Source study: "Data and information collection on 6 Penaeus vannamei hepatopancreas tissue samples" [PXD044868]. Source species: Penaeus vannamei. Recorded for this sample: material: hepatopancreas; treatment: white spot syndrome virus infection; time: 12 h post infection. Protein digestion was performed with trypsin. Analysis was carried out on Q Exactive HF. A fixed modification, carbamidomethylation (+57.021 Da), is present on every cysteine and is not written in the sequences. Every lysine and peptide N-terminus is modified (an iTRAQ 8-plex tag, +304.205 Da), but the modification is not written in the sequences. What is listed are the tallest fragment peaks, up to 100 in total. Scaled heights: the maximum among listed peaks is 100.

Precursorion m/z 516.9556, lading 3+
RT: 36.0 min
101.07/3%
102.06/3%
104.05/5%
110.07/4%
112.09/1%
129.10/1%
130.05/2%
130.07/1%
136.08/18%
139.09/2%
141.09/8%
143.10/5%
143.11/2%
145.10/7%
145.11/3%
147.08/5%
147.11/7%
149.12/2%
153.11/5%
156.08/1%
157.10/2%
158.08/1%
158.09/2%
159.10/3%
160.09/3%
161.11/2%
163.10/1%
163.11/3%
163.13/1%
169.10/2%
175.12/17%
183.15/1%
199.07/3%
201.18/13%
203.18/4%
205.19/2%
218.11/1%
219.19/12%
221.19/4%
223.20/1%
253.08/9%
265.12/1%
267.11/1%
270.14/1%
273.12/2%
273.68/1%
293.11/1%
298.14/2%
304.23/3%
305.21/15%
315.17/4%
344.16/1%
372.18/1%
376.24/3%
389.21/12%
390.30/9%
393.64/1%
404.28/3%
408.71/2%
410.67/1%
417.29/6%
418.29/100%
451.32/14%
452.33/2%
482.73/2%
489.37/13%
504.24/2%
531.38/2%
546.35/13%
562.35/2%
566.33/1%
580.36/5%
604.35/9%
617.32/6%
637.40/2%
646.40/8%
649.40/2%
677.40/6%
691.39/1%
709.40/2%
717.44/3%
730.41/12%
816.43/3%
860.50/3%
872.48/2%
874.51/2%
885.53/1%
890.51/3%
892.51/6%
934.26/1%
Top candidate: LQMYEEK
Confidence in the match: probable, 95%
Runners-up: none found
PTMs: only the fixed ones; Formula: C55[13C]14H113N15[15N]2O20S; Monoisotopic mass: 1547.8479 Da; Error: -1.9 ppm; Matched intensity: 39%; Backbone bonds with an ion: 6 of 6; From protein: c-Myc-binding protein (C7M84_007323, A0A3R7STD3); Species: Penaeus vannamei; Stretches of unproven order: none
Marked peaks: 101.07 is imm Q | 102.06 is imm E | 104.05 is imm M | 136.08 is imm Y | 390.30 is a_1 | 418.29 is b_1 | 451.32 is y_1 | 546.35 is b_2 | 562.35 is y_2-H2O | 580.36 is y_2 | 649.40 is a_3 | 677.40 is b_3 | 691.39 is y_3-H2O | 709.40 is y_3 | 872.48 is y_4